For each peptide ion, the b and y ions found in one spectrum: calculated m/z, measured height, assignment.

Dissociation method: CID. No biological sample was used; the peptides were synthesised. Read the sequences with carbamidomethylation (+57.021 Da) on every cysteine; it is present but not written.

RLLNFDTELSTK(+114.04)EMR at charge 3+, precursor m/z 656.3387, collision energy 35
{270.192, 2.0} <b2>
{306.159, 35.0} <y2>
{339.174, 7.0} <y4++>
{380.211, 4.0} <b6++>
{383.277, 9.0} <b3>
{389.697, 17.0} <y5++>
{430.735, 14.0} <b7++>
{433.213, 28.0} <y6++>
{435.202, 31.0} <y3>
{489.755, 21.0} <y7++>
{495.256, 14.0} <b8++>
{497.319, 18.0} <b4>
{551.798, 14.0} <b9++>
{554.277, 5.0} <y8++>
{595.314, 61.0} <b10++>
{604.801, 21.0} <y9++>
{644.388, 79.0} <b5>
{645.838, 3.0} <b11++>
{662.314, 1.0} <y10++>
{677.340, 40.0} <y4>
{735.848, 2.0} <y11++>
{759.415, 37.0} <b6>
{766.907, 64.0} <b12++>
{778.388, 42.0} <y5>
{831.428, 17.0} <b13++>
{849.412, 2.0} <y13++>
{860.462, 20.0} <b7>
{865.420, 100.0} <y6>
{896.949, 18.0} <b14++>
{905.954, 3.0} <y14++>
{978.504, 24.0} <y7>
{989.505, 79.0} <b8>
{1102.589, 30.0} <b9>
{1107.546, 5.0} <y8>
{1189.621, 8.0} <b10>
{1208.594, 2.0} <y9>
{1290.669, 4.0} <b11>

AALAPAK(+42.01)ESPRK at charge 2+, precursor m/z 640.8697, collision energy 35
{256.166, 16.0} <b3>
{327.203, 9.0} <b4>
{393.727, 1.0} <y6++>
{400.267, 6.0} <y3>
{424.255, 1.0} <b5>
{429.246, 1.0} <y7++>
{477.772, 71.0} <y8++>
{487.299, 12.0} <y4>
{495.293, 2.0} <b6>
{513.291, 39.0} <y9++>
{567.817, 1.0} <b11++>
{569.833, 23.0} <y10++>
{605.351, 5.0} <y11++>
{616.341, 9.0} <y5>
{665.398, 3.0} <b7>
{786.447, 6.0} <y6>
{794.441, 6.0} <b8>
{857.484, 4.0} <y7>
{881.473, 3.0} <b9>
{954.537, 100.0} <y8>
{1025.574, 11.0} <y9>
{1134.627, 2.0} <b11>

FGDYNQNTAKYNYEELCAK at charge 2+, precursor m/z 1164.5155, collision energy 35
{378.181, 13.0} <y3>
{483.187, 4.0} <b4>
{491.265, 17.0} <y4>
{570.259, 3.0} <b10++>
{595.263, 2.0} <y9++>
{597.230, 5.0} <b5>
{620.307, 22.0} <y5>
{659.311, 1.0} <y10++>
{725.289, 6.0} <b6>
{745.353, 1.0} <y12++>
{749.350, 14.0} <y6>
{790.344, 3.0} <b13++>
{839.332, 7.0} <b7>
{854.866, 3.0} <b14++>
{866.404, 5.0} <y14++>
{912.413, 17.0} <y7>
{919.387, 7.0} <b15++>
{923.425, 31.0} <y15++>
{940.380, 9.0} <b8>
{975.929, 4.0} <b16++>
{1004.957, 100.0} <y16++>
{1011.417, 13.0} <b9>
{1026.456, 55.0} <y8>
{1062.471, 11.0} <y17++>
{1090.981, 6.0} <y18++>
{1139.512, 12.0} <b10>
{1189.519, 74.0} <y9>
{1302.575, 15.0} <b11>
{1317.614, 53.0} <y10>
{1388.651, 46.0} <y11>
{1416.618, 15.0} <b12>
{1489.699, 28.0} <y12>
{1579.681, 10.0} <b13>
{1603.742, 26.0} <y13>
{1708.724, 11.0} <b14>
{1731.801, 4.0} <y14>
{1837.766, 12.0} <b15>
{1845.844, 5.0} <y15>
{1950.850, 11.0} <b16>

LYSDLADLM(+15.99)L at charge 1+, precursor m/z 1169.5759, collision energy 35
{392.221, 2.0} <y3>
{479.214, 4.0} <b4>
{507.248, 5.0} <y4>
{578.285, 11.0} <y5>
{592.298, 8.0} <b5>
{663.335, 17.0} <b6>
{691.370, 12.0} <y6>
{778.362, 45.0} <b7>
{806.396, 4.0} <y7>
{891.446, 92.0} <b8>
{893.428, 17.0} <y8>
{1038.481, 100.0} <b9>
{1056.492, 3.0} <y9>

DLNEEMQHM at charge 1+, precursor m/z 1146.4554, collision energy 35
{415.176, 3.0} <y3>
{472.204, 4.0} <b4>
{546.216, 13.0} <y4>
{601.246, 12.0} <b5>
{675.259, 11.0} <y5>
{732.287, 16.0} <b6>
{804.302, 7.0} <y6>
{860.345, 15.0} <b7>
{918.344, 14.0} <y7>
{997.404, 100.0} <b8>
{1031.428, 49.0} <y8>

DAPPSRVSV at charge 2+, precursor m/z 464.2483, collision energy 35
{205.118, 1.0} <y2>
{284.124, 1.0} <b3>
{371.216, 100.0} <y7++>
{405.709, 4.0} <b8++>
{644.373, 5.0} <y6>
{723.378, 2.0} <b7>
{741.425, 3.0} <y7>

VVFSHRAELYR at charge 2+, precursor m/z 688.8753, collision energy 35
{199.144, 3.0} <b2>
{338.182, 11.0} <y2>
{346.213, 3.0} <b3>
{363.706, 3.0} <b6++>
{399.224, 2.0} <b7++>
{433.245, 6.0} <b4>
{451.266, 96.0} <y3>
{463.746, 25.0} <b8++>
{472.757, 19.0} <y7++>
{516.273, 17.0} <y8++>
{520.288, 15.0} <b9++>
{570.303, 9.0} <b5>
{580.309, 13.0} <y4>
{589.807, 31.0} <y9++>
{601.819, 14.0} <b10++>
{639.341, 7.0} <y10++>
{651.346, 60.0} <y5>
{726.405, 24.0} <b6>
{797.442, 9.0} <b7>
{807.447, 7.0} <y6>
{926.484, 100.0} <b8>
{944.506, 4.0} <y7>
{1031.538, 2.0} <y8>
{1039.568, 22.0} <b9>
{1178.607, 3.0} <y9>
{1202.632, 65.0} <b10>

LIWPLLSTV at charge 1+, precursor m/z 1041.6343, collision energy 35
{413.255, 3.0} <b3>
{419.250, 1.0} <y4>
{510.307, 7.0} <b4>
{623.392, 16.0} <b5>
{629.387, 100.0} <y6>
{736.476, 71.0} <b6>
{815.466, 77.0} <y7>
{823.508, 40.0} <b7>
{924.555, 67.0} <b8>
{928.550, 4.0} <y8>

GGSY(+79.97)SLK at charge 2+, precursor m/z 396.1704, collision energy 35
{115.050, 4.0} <b2>
{147.113, 15.0} <y1>
{202.082, 10.0} <b3>
{260.197, 8.0} <y2>
{339.149, 100.0} <y5++>
{347.229, 19.0} <y3>
{367.660, 70.0} <y6++>
{445.112, 4.0} <b4>
{532.144, 10.0} <b5>
{590.259, 30.0} <y4>
{645.228, 8.0} <b6>
{677.291, 50.0} <y5>

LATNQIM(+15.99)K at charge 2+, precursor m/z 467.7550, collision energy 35
{147.113, 5.9} <y1>
{185.128, 29.4} <b2>
{286.176, 11.8} <b3>
{294.148, 11.8} <y2>
{375.694, 76.5} <y6++>
{407.232, 11.8} <y3>
{411.213, 5.9} <y7++>
{535.291, 5.9} <y4>
{649.334, 23.5} <y5>
{750.381, 100.0} <y6>
{788.397, 23.5} <b7>
{821.419, 11.8} <y7>

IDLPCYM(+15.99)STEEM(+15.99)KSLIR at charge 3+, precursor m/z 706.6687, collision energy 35
{229.118, 2.0} <b2>
{342.202, 4.0} <b3>
{605.311, 2.0} <y10++>
{760.360, 5.0} <y12++>
{840.375, 9.0} <y13++>
{888.902, 100.0} <y14++>
{909.384, 2.0} <b7>
{945.444, 16.0} <y15++>
{1002.957, 9.0} <y16++>

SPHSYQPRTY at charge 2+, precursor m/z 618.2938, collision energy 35
{526.251, 100.0} <y8++>
{536.283, 4.0} <y4>
{664.341, 2.0} <y5>
{700.305, 1.0} <b6>
{827.405, 3.0} <y6>
{914.437, 5.0} <y7>